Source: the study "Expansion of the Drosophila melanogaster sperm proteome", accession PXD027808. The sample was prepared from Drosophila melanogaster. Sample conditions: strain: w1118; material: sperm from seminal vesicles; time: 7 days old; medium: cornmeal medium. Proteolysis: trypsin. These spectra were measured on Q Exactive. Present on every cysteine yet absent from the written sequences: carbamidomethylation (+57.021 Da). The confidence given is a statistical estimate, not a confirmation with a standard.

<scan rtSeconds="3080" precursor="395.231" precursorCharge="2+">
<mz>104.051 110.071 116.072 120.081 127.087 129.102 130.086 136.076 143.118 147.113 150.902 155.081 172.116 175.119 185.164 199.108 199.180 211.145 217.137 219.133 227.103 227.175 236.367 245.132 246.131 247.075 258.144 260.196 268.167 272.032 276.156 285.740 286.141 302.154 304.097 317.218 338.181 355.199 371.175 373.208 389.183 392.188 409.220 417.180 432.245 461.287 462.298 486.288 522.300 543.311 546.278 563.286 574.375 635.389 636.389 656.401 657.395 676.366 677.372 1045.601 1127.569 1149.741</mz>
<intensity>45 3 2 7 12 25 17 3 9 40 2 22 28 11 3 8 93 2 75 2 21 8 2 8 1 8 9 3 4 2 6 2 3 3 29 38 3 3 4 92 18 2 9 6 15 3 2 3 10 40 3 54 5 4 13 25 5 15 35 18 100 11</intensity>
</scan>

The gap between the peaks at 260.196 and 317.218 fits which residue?
The interval measures 57.022 and matches glycine (G), residue mass 57.021.

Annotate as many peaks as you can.
104.05	Imm-M
129.10	y1-H2O
130.09	y1-NH3
147.11	y1
199.18	a2
227.18	b2
260.20	y2
286.14	internal DGI
304.10	internal MDG
317.22	y3
417.18	internal IMDG
432.25	y4
563.29	y5
676.37	y6

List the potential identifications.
{"LIMDGIK": "secure"}
Probable co-eluting peptide: MLGLPEK (2+), giving b2 245.13, y2 276.16, b3 302.15, y3 373.21, y4 486.29, y5 543.31, y6 656.40